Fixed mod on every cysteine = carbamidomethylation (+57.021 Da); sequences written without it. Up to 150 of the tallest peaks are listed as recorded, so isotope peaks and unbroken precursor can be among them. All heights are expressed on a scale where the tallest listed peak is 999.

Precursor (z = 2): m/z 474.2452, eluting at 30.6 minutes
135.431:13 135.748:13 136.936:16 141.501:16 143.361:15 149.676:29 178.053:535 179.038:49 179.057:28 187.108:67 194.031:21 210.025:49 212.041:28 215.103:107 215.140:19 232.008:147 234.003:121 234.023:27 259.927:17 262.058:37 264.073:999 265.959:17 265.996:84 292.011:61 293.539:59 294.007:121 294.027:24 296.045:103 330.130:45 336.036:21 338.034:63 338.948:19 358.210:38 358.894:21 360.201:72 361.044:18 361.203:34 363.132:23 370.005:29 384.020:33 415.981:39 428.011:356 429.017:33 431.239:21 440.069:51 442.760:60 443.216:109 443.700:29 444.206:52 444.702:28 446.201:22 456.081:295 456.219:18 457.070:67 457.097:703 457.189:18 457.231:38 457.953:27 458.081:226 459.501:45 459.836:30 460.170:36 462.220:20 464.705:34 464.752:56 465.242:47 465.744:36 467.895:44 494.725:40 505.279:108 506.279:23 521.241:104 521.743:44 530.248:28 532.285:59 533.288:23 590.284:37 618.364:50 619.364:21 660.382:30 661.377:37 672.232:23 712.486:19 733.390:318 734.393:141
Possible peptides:
1) DVDIFPNK - probable
PTMs: none
Calculated monoisotopic mass: 946.4760 Da
Precursor error: -0.2 ppm
Cleavages seen: 4 of 7
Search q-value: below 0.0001
Protein match: Probable inorganic carbon transporter subunit DabA (dabA, Q99WE9)
Location: 53-60
Neutral mass: 946.476 Da
Ion assignments:
a2	187.11
b2	215.10
b3	330.13
y3	358.21
b4	443.22
p-H2O^2	465.24
p-H2O^2 M+1	465.74
y4	505.28
y4 M+1	506.28
b5	590.28
y5	618.36
y5 M+1	619.36
y6	733.39
y6 M+1	734.39

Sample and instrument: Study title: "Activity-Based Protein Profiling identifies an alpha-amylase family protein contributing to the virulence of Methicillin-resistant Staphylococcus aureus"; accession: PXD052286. The sample derives from Staphylococcus aureus. Experimental condition: strain: USA300 JE2; material: cells; medium: tryptic soy agar with 100 mM MgCl2; time: 24 h growth; extract: streptavidin enrichment of probe-labelled proteins. enzyme=trypsin. Instrument used: LTQ Orbitrap. Fragmentation used: CID.